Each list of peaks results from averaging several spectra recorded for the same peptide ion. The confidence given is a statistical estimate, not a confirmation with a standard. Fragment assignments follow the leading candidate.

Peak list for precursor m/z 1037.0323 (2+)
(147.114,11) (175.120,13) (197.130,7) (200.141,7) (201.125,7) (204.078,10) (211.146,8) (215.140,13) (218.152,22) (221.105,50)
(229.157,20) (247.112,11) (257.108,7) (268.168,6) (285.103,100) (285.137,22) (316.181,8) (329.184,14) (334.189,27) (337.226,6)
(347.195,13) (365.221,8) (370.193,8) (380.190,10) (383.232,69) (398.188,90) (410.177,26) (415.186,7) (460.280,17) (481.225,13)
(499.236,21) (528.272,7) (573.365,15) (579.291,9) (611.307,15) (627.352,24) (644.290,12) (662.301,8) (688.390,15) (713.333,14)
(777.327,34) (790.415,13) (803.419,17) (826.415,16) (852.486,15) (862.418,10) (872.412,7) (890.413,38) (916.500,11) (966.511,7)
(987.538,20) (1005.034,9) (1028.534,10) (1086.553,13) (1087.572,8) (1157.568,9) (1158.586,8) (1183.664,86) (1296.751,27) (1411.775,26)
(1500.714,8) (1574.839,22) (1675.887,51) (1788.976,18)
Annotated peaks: y1 +K (147.114), y2 +A (218.152), y3 +E (347.195), y4 +I (460.280), y5 +I (573.365), y6 +D (688.390), y7 +D (803.419), y8 +I (916.500), y9 +A (987.538), y11 +PV (1183.664), y12 +L (1296.751), y13 +D (1411.775), y14 +Y (1574.839), y15 +T (1675.887), y16 +I (1788.976), b2 +M[+15.9949]H (285.103), b3 +I (398.188), b4 +T (499.236), b5 +Y (662.301), b6 +D (777.327), b7 +L (890.413), b10 +PVA (1157.568), b10(2+) (579.291), b13 +IDD (1500.714), y2-H2O (200.141), y2-NH3 (201.125), y3-H2O (329.184), b2-CH4SO (221.105), b3-CH4SO (334.189), b4-H2O (481.225), b5-H2O (644.290), b6-CH4SO (713.333), b7-CH4SO (826.415), a2 (257.108), a3 (370.193), a7 (862.418), precursor-CH4SO(2+) (1005.034), precursor-NH3(2+) (1028.534), internal PV (197.130), internal LP (211.146), internal IT (215.140), internal PVA (268.168), internal AIDD (415.186), internal PVAIDD (611.307), b10+i (1158.586)
What it could be:
- M[+15.9949]HITYDLPVAIDDIIEAK (prob. 99%)
Modified residues: oxidation on M1
Formula: C93H149N21O30S
Explained intensity: 76%
Protein: L-threonine dehydratase catabolic TdcB (tdcB, P0AGF6)
Organism: Escherichia coli
Residues the ladder does not order: M1-H2, P8-V9

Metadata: The sample was obtained from Escherichia coli. Precursor fragmentation: HCD.